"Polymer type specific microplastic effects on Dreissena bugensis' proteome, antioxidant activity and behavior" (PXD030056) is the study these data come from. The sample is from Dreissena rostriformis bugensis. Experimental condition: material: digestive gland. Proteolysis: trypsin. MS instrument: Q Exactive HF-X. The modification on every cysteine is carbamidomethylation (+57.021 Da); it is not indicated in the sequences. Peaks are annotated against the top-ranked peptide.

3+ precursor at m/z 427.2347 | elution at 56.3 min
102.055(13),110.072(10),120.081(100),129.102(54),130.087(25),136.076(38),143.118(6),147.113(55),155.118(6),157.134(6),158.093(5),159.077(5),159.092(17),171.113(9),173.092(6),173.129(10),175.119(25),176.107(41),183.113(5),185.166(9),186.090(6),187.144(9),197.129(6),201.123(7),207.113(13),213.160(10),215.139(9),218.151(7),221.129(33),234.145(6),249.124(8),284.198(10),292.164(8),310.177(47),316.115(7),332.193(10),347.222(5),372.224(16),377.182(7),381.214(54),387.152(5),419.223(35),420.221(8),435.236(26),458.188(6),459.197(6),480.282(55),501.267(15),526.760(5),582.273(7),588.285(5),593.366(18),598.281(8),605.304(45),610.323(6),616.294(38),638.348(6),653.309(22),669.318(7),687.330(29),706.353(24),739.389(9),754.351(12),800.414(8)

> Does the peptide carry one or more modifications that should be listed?
Nope.

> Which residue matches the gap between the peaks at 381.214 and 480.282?
The residue mass of valine (V) is 99.068, which matches the gap of 99.068.

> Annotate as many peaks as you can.
102.055 (Imm-E), 129.102 (y1-H2O), 130.087 (y1-NH3), 136.076 (Imm-Y), 147.113 (y1), 284.198 (int. ALV), 292.164 (y2-H2O), 310.177 (y2), 316.115 (int. AED), 372.224 (b4), 381.214 (y3), 387.152 (int. AAED), 480.282 (y4), 501.267 (b5), 593.366 (y5), 598.281 (b6-H2O), 616.294 (b6), 669.318 (b7-H2O), 687.330 (b7), 800.414 (b8)

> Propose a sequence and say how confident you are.
KTAAEDALVAYK 0.99